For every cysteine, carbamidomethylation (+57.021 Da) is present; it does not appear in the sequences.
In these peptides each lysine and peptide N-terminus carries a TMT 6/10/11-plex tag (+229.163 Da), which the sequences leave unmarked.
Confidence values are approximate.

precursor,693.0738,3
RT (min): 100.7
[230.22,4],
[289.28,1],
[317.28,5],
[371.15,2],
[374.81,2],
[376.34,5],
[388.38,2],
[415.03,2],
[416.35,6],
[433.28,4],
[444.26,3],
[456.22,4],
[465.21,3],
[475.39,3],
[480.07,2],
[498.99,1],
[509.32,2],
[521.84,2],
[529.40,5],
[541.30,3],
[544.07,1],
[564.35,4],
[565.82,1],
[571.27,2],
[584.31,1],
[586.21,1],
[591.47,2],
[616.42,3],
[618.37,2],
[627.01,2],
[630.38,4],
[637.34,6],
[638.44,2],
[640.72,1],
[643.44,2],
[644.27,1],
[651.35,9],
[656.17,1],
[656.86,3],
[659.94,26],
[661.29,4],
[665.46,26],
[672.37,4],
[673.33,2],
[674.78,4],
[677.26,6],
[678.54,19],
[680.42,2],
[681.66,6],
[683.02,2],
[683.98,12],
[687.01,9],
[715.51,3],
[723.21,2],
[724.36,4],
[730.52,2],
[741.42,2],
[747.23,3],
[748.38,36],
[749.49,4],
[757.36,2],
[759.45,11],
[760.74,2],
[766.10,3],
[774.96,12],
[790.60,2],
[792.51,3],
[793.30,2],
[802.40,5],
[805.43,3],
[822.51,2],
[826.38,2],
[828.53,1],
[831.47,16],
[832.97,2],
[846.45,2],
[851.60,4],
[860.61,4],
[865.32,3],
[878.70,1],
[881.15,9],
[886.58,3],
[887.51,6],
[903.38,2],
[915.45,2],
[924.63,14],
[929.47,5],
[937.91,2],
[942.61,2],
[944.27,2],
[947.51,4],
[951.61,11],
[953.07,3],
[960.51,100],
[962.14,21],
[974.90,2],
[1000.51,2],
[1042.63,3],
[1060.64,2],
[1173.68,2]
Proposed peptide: SVLTESTLLRPSMGK (0.99)
Chemical formula: C85[13C]8H163N21[15N]2O27S | Calculated mass: 2076.2019 Da | Mass error: -1.1 ppm | Matched intensity: 36% | Bond coverage: 13 of 14 | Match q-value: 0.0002 | Taxon: Paratrimastix pyriformis | Residues whose order the peaks leave open: L9-R10
Peak identities: y1 (376.34), y2 (433.28), y3 (564.35), y4 (651.35), y5 (748.38), y7(2+) (509.32), y9(2+) (616.42), y10(2+) (659.94), y12(2+) (774.96), y13(2+) (831.47), y14(2+) (881.15), b1 (317.28), b3 (529.40), b4 (630.38), b5 (759.45), b6 (846.45), b7 (947.51), b8 (1060.64), b10(2+) (665.46), b14(2+) (851.60), y6-H2O (886.58), y6-NH3 (887.51), b8-H2O (1042.63), y5 isotope (749.49)

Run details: The biological source of the sample is Paratrimastix pyriformis. Sample details: material: cells; tmt channels: differential centrifugation subcellular fractions (LOPIT). Digested with trypsin. Spectra were recorded on Orbitrap Fusion using CID fragmentation. Fragment tolerance: 0.5 m/z.